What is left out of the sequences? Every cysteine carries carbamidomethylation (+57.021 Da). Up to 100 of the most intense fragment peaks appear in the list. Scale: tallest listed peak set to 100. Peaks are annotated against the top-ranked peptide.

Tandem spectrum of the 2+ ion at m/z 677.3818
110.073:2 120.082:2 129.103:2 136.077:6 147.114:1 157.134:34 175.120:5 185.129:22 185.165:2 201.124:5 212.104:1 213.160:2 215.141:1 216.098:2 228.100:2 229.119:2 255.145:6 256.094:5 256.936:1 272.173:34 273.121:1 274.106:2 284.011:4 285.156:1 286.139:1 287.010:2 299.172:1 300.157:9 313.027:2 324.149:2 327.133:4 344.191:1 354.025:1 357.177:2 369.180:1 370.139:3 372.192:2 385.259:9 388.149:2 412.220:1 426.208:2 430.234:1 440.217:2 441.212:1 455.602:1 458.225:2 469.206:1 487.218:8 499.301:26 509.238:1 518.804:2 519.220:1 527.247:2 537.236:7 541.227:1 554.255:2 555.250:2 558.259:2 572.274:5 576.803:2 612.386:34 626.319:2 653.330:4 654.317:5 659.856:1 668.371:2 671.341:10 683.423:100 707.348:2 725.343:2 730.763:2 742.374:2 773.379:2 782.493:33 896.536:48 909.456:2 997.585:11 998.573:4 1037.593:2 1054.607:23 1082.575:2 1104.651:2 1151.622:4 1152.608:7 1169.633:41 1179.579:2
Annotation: 175.120 [y(1)+ +R] | 272.173 [y(2)+ +P] | 385.259 [y(3)+ +I] | 499.301 [y(4)+ +N] | 612.386 [y(5)+ +I] | 683.423 [y(6)+ +A] | 782.493 [y(7)+ +V] | 896.536 [y(8)+ +N] | 997.585 [y(9)+ +T] | 1054.607 [y(10)+ +G] | 1169.633 [y(11)+ +D] | 185.129 [b(2)+ +AL] | 300.157 [b(3)+ +D] | 357.177 [b(4)+ +G] | 458.225 [b(5)+ +T] | 572.274 [b(6)+ +N] | 671.341 [b(7)+ +V] | 742.374 [b(8)+ +A] | 255.145 [y(2)-NH3+] | 518.804 [y(10)-H2O++] | 1151.622 [y(11)-H2O+] | 1152.608 [y(11)-NH3+] | 576.803 [y(11)-NH3++] | 440.217 [b(5)-H2O+] | 554.255 [b(6)-H2O+] | 653.330 [b(7)-H2O+] | 654.317 [b(7)-NH3+] | 157.134 [a(2)+] | 430.234 [a(5)+] | 668.371 [precursor-H2O++] | 201.124 [internal-LD-CO] | 216.098 [internal-TN] | 229.119 [internal-LD] | 256.094 [internal-DGT-H2O] | 273.121 [internal-GTN] | 274.106 [internal-DGT] | 285.156 [internal-NVA] | 286.139 [internal-LDG] | 299.172 [internal-AIN] | 372.192 [internal-GTNV] | 388.149 [internal-DGTN]
Candidate: ALDGTNVAINIPR
P(correct): 99%
Next best: n/a
Modified residues: none | Molecular formula: C58H100N18O19 | Precursor error: +5.8 ppm | Matched intensity: 84% | Bond coverage: 11 of 12 | Protein: HAUS augmin-like complex subunit 6 (HAUS6, Q7Z4H7) | Taxon: Homo sapiens

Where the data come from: Derived from Homo sapiens. Fragmentation technique: HCD.